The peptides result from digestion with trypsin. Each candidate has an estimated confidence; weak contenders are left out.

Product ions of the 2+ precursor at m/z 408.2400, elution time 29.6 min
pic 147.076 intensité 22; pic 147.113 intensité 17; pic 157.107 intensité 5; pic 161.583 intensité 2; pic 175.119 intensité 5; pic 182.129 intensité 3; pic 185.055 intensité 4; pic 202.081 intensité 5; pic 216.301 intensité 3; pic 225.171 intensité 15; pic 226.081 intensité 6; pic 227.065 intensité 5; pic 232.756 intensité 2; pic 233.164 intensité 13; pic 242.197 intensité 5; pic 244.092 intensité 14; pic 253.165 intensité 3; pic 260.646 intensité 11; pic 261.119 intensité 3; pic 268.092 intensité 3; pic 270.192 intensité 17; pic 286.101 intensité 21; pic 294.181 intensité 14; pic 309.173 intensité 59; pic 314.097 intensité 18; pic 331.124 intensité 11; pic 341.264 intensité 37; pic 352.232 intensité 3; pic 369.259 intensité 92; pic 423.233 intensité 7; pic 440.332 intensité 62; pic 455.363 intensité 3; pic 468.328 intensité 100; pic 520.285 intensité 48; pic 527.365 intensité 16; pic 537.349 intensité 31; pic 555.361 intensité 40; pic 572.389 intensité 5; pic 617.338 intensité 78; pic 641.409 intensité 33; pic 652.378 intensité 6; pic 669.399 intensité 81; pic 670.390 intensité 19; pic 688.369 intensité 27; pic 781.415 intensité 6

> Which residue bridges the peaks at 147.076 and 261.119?
The difference is 114.043, which corresponds to asparagine (N), residue mass 114.043.

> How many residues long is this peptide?
Peptide length = 7 residues.

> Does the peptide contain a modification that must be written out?
No modifications to list.

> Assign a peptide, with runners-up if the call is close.
RIVVSNQ, probability 98%

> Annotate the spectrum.
y1 +Q	147.076
y2 +N	261.119
b2 +RI	270.192
b3 +V	369.259
b4 +V	468.328
b5 +S	555.361
b6 +N	669.399
y2-NH3	244.092
y3-NH3	331.124
b2-NH3	253.165
b3-NH3	352.232
b5-H2O	537.349
b6-NH3	652.378
a2	242.197
a3	341.264
a4	440.332
a5	527.365
a6	641.409
int SN	202.081

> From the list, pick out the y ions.
y1 and y2.

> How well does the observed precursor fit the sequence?
Theory gives m/z 408.2403; the error is then -0.8 ppm.

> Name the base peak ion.
The m/z 468.328 peak is b4, meaning the first 4 residues (RIVV), charge 1+.

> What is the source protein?
Probable alpha,alpha-trehalose-phosphate synthase [UDP-forming] 11 (TPS11, Q9ZV48), residues 52 to 58 (other genes whose proteins hold it: 3).